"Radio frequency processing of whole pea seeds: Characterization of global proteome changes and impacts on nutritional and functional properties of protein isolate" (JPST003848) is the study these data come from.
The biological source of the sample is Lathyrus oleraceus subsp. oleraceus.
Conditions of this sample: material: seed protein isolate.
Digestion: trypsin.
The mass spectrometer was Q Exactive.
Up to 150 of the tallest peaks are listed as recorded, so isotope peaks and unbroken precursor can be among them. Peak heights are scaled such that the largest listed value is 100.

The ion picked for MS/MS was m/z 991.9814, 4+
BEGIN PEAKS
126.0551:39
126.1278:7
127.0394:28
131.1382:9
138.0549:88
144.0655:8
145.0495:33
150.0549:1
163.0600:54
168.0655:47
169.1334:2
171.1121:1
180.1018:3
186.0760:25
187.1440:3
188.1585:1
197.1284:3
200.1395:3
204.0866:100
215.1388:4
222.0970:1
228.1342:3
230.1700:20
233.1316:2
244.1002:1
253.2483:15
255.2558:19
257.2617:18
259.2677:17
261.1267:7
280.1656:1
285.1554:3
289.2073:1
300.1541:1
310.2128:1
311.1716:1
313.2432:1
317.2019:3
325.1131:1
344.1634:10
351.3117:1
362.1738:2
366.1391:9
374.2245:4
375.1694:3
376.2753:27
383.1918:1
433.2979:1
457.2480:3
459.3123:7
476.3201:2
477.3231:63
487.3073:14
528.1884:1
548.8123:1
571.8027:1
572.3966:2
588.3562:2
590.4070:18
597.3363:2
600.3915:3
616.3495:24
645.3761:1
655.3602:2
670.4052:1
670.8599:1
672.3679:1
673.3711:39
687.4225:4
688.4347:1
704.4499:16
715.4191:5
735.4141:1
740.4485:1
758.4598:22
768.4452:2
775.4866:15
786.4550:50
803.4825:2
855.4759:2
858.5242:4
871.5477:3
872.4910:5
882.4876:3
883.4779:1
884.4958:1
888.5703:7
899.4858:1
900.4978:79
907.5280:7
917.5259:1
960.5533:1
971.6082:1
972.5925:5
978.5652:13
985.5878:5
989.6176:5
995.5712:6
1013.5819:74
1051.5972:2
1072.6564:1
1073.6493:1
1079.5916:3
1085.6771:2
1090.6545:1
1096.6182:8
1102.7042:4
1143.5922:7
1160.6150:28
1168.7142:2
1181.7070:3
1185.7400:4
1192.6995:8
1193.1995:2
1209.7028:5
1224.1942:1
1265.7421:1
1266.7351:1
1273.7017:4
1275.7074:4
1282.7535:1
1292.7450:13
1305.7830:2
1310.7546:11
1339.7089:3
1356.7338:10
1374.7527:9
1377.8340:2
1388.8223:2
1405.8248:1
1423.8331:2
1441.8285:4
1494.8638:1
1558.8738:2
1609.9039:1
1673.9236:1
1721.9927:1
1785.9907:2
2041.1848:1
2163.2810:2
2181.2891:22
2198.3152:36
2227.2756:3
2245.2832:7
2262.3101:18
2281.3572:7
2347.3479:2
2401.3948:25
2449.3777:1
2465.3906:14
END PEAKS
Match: [+229.1629]-SGLEGLNLM[+15.9949]LTLAN[+1702.5813]ITK[+229.1629]
Confidence: 90%
Other possibilities: none
Elemental formula: C158[13C]8H284N24[15N]2O80S
Mass error: +2.0 ppm
Matched intensity: 68%
Bond coverage: 16 of 16
Protein: p54 protein (p54, O49927)
Position in protein: 317-333
Neutral mass: 3963.896 Da
What each peak is:
126.1278 reporter
131.1382 reporter
138.0549 ox HexNAc fragment
144.0655 ox HexNAc fragment
168.0655 ox HexNAc-2H2O
171.1121 int(GL)
186.0760 ox HexNAc-H2O
187.1440 int(LT-CO)
197.1284 int(LT-H2O)
200.1395 int(LN-CO)
204.0866 ox HexNAc
215.1388 int(LT)
228.1342 int(LN)
230.1700 cleaved tag
233.1316 int(LM[+15.9949]-CO)
261.1267 int(LM[+15.9949])
285.1554 int(GLN)
300.1541 int(GLE)
317.2019 b1
344.1634 int(M[+15.9949]LT-H2O)
362.1738 int(M[+15.9949]LT)
366.1391 ox HexHexNAc
374.2245 b2
375.1694 int(NLM[+15.9949])
376.2753 y1
459.3123 a3
477.3231 y2
487.3073 b3
572.3966 y3-H2O
588.3562 a4
590.4070 y3
616.3495 b4
645.3761 a5
655.3602 b5-H2O
673.3711 b5
687.4225 y4-NH3
704.4499 y4
758.4598 y5-NH3
768.4452 b6-H2O
775.4866 y5
786.4550 b6
871.5477 y6-NH3
882.4876 b7-H2O
888.5703 y6
900.4978 b7
972.5925 y7-NH3
985.5878 a8
989.6176 y7
995.5712 b8-H2O
1013.5819 b8
1085.6771 y8-NH3
1096.6182 b9-CH4SO
1102.7042 y8
1143.5922 b9-NH3
1160.6150 b9
1185.7400 y9-CH4SO
1209.7028 b10-CH4SO
1273.7017 b10
1310.7546 b11-CH4SO
1356.7338 b11-H2O
1374.7527 b11
1423.8331 b12-CH4SO
1494.8638 b13-CH4SO
1558.8738 b13
1721.9927 b15-CH4SO
1785.9907 b15
2262.3101 Y0
2465.3906 Y1